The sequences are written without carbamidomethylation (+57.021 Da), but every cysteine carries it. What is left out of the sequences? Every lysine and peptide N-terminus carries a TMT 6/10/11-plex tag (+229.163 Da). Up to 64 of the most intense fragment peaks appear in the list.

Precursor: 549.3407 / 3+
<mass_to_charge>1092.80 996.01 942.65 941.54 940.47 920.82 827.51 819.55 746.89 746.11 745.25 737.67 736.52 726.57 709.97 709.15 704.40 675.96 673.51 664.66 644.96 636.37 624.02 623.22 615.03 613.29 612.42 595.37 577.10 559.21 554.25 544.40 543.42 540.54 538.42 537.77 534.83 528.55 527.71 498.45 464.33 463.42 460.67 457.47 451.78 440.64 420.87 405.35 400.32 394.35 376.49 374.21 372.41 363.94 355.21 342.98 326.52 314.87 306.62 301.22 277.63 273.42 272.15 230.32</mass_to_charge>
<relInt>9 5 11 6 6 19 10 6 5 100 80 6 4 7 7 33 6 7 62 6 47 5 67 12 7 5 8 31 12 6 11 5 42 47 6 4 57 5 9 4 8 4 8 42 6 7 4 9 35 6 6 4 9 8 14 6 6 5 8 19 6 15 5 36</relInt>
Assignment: AVGPPPATPPRK (0.99)
Mods: only the fixed ones
Elemental formula: C70[13C]8H130N18[15N]2O18
Monoisotopic mass: 1645.0081 Da
Bonds covered: 8 of 11
Order not fixed by the main ion series: P6-A7, P9-R11
Peak annotations: 624.02 (y_10^2), 673.51 (y_11^2), 457.47 (b_3), 543.42 (p-H2O^3), 400.32 (b_2), 595.37 (y_9^2), 301.22 (b_1), 273.42 (a_1), 554.25 (b_4), 827.51 (y_5), 372.41 (a_2), 1092.80 (y_8), 460.67 (b_8^2), 612.42 (y_3-NH3), 363.94 (y_4^2), 726.57 (y_4), 819.55 (b_7), 376.49 (y_1), 498.45 (y_7^2)

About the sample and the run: The sample was sourced from Mus musculus. Experimental condition: strain: Diversity Outbred; material: heart; mixed in run: 10 mice of ages 6, 12 and 18 months, both sexes. Digestion of the proteins employed trypsin. Run on Orbitrap Fusion, fragmented with CID. Fragment m/z values are accurate only to about 0.5.